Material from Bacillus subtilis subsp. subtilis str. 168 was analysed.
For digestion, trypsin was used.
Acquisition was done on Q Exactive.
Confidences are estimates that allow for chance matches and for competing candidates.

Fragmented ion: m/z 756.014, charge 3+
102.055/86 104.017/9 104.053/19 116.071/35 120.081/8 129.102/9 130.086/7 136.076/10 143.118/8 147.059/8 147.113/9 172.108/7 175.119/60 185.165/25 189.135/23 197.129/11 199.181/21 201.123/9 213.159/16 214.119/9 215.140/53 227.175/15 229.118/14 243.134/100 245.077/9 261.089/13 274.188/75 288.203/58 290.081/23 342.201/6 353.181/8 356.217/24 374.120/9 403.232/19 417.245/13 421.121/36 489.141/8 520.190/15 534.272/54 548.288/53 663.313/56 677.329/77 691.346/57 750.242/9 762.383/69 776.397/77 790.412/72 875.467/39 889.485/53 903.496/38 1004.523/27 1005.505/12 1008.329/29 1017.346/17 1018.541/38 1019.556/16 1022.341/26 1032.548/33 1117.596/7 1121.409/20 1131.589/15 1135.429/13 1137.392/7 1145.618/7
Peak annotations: nothing assigned
Best hit: no confident match
Measured neutral mass: 2265.020 Da